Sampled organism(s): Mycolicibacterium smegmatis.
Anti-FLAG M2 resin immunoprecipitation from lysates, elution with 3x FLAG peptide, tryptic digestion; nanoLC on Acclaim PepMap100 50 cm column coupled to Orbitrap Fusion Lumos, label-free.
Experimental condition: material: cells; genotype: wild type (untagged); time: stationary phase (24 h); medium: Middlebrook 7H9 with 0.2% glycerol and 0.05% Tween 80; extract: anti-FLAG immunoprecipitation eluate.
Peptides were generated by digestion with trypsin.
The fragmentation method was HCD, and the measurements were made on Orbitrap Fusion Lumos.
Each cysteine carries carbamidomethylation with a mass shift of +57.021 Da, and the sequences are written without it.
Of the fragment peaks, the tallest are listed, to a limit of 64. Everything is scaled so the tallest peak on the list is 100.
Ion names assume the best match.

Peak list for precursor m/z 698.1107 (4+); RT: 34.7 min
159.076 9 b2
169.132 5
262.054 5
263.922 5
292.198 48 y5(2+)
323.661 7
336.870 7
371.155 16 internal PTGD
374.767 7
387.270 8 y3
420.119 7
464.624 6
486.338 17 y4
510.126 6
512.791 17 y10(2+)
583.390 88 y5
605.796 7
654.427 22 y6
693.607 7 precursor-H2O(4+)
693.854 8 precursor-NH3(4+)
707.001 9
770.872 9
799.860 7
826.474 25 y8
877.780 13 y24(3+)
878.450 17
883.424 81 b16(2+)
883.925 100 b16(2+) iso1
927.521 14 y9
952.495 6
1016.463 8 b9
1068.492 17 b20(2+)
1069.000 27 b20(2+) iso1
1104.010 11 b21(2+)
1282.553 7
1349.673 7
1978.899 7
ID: SASEIYHVEARPQAPEPTGDAPVVLR
ID confidence: 0.90
Modified residues: none
Chemical formula: C122H193N35O40
Monoisotopic mass: 2788.4144 Da
Mass error: -0.3 ppm
Bonds covered: 9 of 25
Organism: Mycolicibacterium smegmatis
Measured neutral mass: 2788.414 Da